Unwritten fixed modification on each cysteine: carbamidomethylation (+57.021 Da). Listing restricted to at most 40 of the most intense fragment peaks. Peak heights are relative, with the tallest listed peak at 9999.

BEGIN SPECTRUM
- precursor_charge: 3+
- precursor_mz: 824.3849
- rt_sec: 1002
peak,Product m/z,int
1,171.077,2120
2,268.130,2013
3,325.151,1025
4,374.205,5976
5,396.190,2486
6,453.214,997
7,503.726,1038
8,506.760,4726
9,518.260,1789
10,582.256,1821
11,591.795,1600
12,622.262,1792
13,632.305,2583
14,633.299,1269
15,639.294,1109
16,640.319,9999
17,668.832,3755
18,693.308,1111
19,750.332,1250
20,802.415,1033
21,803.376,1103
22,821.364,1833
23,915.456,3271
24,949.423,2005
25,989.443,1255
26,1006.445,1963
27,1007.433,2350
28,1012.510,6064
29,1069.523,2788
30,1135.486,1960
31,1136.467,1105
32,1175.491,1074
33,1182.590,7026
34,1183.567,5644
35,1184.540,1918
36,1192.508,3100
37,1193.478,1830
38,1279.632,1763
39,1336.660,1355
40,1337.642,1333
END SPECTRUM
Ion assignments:
171.077 internal P[Oxidation]G
268.130 internal GPP[Oxidation]
325.151 internal GPP[Oxidation]G
374.205 y4
396.190 internal QGPP[Oxidation]
506.760 y11^2
518.260 y6
591.795 y13^2
622.262 internal P[Oxidation]GP[Oxidation]QGH[Oxidation]
632.305 y7
640.319 y14^2
668.832 y15^2
693.308 b15-NH3^2
802.415 y9
915.456 y10
1007.433 b11
1012.510 y11
1069.523 y12
1135.486 b12
1175.491 b13-NH3
1182.590 y13
1192.508 b13
1279.632 y14
1336.660 y15
Putative peptide: GEP[Oxidation]GP[Oxidation]QGH[Oxidation]AGAQGPP[Oxidation]GPP[Oxidation]GINGSP[Oxidation]GGK
Est. probability: 40%
Competing matches: none of these (60%)
Neutral mass: 2470.133 Da

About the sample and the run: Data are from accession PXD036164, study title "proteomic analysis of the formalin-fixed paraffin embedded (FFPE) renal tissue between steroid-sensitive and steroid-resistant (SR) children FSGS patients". Species sampled: Homo sapiens. Pediatric focal segmental glomerulosclerosis patients were compared by steroid response to find proteins and pathways linked to steroid resistance. Formalin-fixed paraffin-embedded renal biopsies from steroid-sensitive and steroid-resistant patients were profiled by label-free LC-MS/MS proteomics. Conditions of this sample: material: kidney biopsy, formalin-fixed paraffin-embedded; clinical group: focal segmental glomerulosclerosis (children). Proteins were digested with trypsin. These are HCD spectra acquired on Q Exactive HF.